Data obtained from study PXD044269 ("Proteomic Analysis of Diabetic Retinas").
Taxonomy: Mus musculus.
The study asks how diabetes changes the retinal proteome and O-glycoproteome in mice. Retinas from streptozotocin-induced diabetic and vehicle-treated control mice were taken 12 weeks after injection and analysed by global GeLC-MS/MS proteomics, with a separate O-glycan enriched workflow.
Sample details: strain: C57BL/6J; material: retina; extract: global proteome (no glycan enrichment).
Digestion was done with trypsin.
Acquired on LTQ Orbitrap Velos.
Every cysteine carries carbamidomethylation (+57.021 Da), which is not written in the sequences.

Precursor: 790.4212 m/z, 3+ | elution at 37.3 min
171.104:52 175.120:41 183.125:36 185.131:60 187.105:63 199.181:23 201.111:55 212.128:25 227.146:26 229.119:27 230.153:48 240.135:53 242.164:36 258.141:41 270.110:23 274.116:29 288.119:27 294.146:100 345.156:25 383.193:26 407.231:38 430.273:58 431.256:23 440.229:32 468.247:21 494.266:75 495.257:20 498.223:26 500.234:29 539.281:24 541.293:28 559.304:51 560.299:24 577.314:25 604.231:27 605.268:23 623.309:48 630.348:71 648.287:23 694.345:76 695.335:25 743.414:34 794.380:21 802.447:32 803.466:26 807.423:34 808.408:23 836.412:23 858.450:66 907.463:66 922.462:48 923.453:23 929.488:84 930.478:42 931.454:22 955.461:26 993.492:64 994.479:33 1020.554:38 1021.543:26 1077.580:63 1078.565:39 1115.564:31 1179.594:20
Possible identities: {"LKGYTSWAIGLSVADLAESIM(ox)K": "99%"}
Modified residues: oxidation on M21
Molecular formula: C107H173N25O33S
Calculated monoisotopic mass: 2368.2348 Da
Precursor mass error: +2.9 ppm
Intensity explained: 37%
Bond coverage: 12 of 21
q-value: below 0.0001
Source protein: L-lactate dehydrogenase A chain (Ldha, P06151)
Position in protein: 244-265
Protein's organism: Mus musculus
Observed mass: 2368.242 Da
Order not shown by the fragments: L1-A8, S12-V13, M21-K22
Ions assigned: internal AES-H2O (270.110), internal AES (288.119), y2+ (294.146), internal SWA (345.156), y3+ (407.231), y4+ (494.266), b10++ (539.281), y5+ (623.309), b12-H2O++ (630.348), y6+ (694.345), y7+ (807.423), b8+ (907.463), y8+ (922.462), b18-H2O++ (929.488), y9+ (993.492), b9+ (1020.554), b10+ (1077.580), y11+ (1179.594)